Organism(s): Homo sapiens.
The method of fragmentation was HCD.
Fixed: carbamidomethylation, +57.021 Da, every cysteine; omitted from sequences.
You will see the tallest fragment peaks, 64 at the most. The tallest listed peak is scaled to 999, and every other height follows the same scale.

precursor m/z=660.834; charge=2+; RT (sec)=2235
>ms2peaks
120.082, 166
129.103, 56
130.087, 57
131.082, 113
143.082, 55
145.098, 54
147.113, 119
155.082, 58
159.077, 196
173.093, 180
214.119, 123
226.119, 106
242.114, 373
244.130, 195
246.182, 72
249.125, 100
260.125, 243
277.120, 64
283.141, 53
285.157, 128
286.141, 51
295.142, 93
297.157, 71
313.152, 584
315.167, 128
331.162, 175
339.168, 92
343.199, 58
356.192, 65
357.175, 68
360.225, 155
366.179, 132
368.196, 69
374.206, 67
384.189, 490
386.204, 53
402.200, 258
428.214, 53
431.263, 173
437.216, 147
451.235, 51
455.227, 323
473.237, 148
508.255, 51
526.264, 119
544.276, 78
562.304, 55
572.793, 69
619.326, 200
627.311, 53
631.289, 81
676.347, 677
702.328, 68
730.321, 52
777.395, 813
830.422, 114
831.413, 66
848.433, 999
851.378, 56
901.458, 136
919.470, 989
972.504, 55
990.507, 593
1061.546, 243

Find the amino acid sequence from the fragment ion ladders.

The 2+ precursor at m/z 660.834 corresponds to a neutral mass of 1319.653 Da.

Here is the y series, read from the C-terminus and starting from water plus a proton (19.018):
y1 147.113: +128.095 = K
y2 246.182: +99.069 = V
y3 360.225: +114.043 = N
y4 431.263: +71.038 = A
y5 562.304: +131.041 = M
y6 619.326: +57.022 = G
y7 676.347: +57.021 = G
y8 777.395: +101.048 = T
y9 848.433: +71.038 = A
y10 919.470: +71.037 = A
y11 990.507: +71.037 = A
y12 1061.546: +71.039 = A
Spacing between the final y ion and MH+: 259.11 = a gap that may be C(+57.02) + V, or M + Q (this step gives no order)

b ladder as read from the N-terminus, with a proton (1.007) as the base:
b2 159.077: +158.070 = a gap that may be A + S, or G + T (this step gives no order)
b3 260.125: +101.048 = T
b4 331.162: +71.037 = A
b5 402.200: +71.038 = A
b6 473.237: +71.037 = A
b7 544.276: +71.039 = A

That gives (158.070 Da)TAAAATGGMANVK; these steps do not settle the rest.

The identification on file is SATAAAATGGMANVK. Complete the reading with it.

The gap of 158.070 is SA, calculated 158.069.
Whole peptide: calculated 1319.650 Da, measured 1319.653.

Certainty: confident, 99%
Ions assigned: 129.103 [y1-H2O+], 130.087 [y1-NH3+], 131.082 [a2+], 143.082 [AA internal], 145.098 [AT-CO internal], 147.113 [y1+], 155.082 [AT-H2O internal], 159.077 [b2+], 173.093 [AT internal], 214.119 [NV internal], 226.119 [ATA-H2O internal], 242.114 [b3-H2O+], 244.130 [ATA internal], 246.182 [y2+], 260.125 [b3+], 285.157 [ANV internal], 313.152 [b4-H2O+], 315.167 [ATAA internal], 331.162 [b4+], 343.199 [y3-NH3+], 360.225 [y3+], 374.206 [a5+], 384.189 [b5-H2O+], 402.200 [b5+], 431.263 [y4+], 451.235 [y10-H2O++], 455.227 [b6-H2O+], 473.237 [b6+], 526.264 [b7-H2O+], 544.276 [b7+], 562.304 [y5+], 572.793 [y13-H2O++], 619.326 [y6+], 627.311 [b8-H2O+], 676.347 [y7+], 777.395 [y8+], 830.422 [y9-H2O+], 831.413 [y9-NH3+], 848.433 [y9+], 901.458 [y10-H2O+], 919.470 [y10+], 972.504 [y11-H2O+], 990.507 [y11+], 1061.546 [y12+]